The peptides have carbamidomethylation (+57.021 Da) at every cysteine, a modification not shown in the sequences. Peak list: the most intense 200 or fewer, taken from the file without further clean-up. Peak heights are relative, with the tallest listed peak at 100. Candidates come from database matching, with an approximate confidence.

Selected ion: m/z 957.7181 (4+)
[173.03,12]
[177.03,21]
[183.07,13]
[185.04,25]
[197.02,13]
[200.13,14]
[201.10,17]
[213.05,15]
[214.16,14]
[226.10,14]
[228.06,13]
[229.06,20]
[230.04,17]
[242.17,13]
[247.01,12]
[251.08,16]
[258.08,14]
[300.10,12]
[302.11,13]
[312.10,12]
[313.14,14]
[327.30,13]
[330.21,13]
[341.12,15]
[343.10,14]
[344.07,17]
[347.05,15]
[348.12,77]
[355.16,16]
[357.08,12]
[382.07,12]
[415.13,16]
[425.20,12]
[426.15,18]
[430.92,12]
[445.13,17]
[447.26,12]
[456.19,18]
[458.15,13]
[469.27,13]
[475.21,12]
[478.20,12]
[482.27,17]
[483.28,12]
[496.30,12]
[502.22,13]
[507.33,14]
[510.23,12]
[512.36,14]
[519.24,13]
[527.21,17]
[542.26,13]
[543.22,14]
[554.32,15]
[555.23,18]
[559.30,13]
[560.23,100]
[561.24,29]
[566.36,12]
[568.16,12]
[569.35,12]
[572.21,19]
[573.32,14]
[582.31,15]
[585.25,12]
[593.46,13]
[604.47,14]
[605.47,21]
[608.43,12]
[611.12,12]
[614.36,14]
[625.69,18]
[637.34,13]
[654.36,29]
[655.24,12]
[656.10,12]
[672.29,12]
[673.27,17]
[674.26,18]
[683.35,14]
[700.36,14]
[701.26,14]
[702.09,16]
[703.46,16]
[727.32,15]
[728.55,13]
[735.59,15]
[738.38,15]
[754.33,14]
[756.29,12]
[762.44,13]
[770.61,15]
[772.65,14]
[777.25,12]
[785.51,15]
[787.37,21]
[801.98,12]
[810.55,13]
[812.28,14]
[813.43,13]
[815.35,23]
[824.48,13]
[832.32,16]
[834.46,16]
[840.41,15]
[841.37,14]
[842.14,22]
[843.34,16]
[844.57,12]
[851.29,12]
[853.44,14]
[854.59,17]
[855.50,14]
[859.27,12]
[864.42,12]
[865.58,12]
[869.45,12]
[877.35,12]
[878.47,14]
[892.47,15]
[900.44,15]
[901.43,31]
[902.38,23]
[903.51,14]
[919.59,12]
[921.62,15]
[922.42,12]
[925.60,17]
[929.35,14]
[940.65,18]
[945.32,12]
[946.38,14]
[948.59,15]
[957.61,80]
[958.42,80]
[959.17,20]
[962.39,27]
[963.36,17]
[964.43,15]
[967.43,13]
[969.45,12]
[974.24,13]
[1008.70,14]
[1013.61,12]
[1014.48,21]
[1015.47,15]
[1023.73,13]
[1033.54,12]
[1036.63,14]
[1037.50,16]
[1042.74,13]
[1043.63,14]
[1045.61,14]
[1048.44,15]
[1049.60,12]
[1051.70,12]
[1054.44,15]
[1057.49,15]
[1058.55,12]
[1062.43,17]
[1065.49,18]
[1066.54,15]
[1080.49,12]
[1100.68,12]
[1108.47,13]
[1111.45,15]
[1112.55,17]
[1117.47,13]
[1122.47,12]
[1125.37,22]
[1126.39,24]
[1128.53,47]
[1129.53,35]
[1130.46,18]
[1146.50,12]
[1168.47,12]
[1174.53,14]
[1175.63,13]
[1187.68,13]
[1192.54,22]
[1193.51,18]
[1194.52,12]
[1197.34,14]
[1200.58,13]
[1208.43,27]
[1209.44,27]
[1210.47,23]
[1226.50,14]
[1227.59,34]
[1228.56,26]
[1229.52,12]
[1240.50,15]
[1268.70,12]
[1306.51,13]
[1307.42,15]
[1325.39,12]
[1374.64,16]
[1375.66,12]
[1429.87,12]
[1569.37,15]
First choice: none found

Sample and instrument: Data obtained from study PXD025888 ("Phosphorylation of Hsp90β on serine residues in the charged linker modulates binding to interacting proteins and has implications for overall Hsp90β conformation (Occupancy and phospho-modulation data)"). The sample originates from Homo sapiens. The mass spectrometer was Orbitrap Fusion. Fragment tolerance: 0.5 m/z.